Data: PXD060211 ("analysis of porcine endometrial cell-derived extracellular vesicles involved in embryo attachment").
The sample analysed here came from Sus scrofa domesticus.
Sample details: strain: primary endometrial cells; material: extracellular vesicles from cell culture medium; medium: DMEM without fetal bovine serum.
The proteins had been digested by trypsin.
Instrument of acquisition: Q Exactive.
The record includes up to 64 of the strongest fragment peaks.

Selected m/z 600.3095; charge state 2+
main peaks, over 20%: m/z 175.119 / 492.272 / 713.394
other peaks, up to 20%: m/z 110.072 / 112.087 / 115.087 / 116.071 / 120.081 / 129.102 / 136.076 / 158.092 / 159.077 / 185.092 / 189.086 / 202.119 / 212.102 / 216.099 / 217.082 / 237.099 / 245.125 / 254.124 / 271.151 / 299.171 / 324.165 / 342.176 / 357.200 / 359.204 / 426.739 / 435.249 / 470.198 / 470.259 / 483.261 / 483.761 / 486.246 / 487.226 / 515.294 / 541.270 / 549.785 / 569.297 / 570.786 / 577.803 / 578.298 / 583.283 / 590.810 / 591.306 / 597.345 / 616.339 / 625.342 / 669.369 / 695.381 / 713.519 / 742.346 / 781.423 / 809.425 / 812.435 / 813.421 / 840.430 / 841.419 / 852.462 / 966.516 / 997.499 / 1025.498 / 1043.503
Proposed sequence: TNS[Formyl]RPTGVPSR 0.75; alternatively [Formyl]-TNSRPTGVPSR 0.15
Observed mass: 1198.604 Da
Interpreted peaks (first sequence): 112.087 = Imm-R-NH3, 158.092 = y1-NH3+, 159.077 = internal TG, 175.119 = y1+, 185.092 = internal PS, 216.099 = b2+, 245.125 = y2-NH3+, 342.176 = y3-NH3+, 357.200 = y7++, 359.204 = y3+, 426.739 = y8-NH3++, 435.249 = y8++, 470.198 = b4-NH3+, 483.761 = y9-H2O++, 487.226 = b4+, 515.294 = y5+, 541.270 = y10-NH3++, 549.785 = y10++, 591.306 = p-H2O++, 616.339 = y6+, 695.381 = y7-H2O+, 713.394 = y7+, 742.346 = b7+, 813.421 = a8+, 841.419 = b8+, 852.462 = y8-NH3+, 966.516 = y9-H2O+, 997.499 = a10+, 1025.498 = b10+